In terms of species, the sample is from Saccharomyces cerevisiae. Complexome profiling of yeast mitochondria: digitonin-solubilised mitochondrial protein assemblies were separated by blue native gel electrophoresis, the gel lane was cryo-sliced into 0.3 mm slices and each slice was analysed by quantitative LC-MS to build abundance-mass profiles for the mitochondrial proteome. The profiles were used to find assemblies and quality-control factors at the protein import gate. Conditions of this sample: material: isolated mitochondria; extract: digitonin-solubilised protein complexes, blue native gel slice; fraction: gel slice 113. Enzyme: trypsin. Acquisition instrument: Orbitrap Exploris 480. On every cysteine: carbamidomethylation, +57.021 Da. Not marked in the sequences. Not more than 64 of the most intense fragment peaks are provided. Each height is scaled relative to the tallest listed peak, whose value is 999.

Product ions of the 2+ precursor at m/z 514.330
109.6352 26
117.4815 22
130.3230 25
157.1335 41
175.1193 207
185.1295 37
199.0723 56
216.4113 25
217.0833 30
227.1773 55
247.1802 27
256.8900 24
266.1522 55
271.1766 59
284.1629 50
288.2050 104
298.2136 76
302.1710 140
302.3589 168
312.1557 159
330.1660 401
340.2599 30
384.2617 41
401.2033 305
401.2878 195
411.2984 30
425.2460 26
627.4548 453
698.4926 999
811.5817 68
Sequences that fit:
1) (+27.99)-STIALLLLR | very likely
Modifications: formylation on the N-terminus
Formula: C47H86N12O13
Theoretical neutral mass: 1026.6437 Da
Explained intensity: 89%
Bonds covered: 6 of 8
Protein's organism: Saccharomyces cerevisiae
Measured neutral mass: 1026.645 Da
Assigned peaks: y1 (175.1193); y2 (288.2050); y3 (401.2878); y5 (627.4548); y6 (698.4926); y7 (811.5817); b2 (217.0833); b3 (330.1660); b4 (401.2033); y2-NH3 (271.1766); y3-NH3 (384.2617); b2-H2O (199.0723); b3-H2O (312.1557); a3 (302.1710); internal IA-CO (157.1335); internal IA (185.1295); internal LL (227.1773); internal IAL (298.2136); internal LLL (340.2599); internal IALL (411.2984)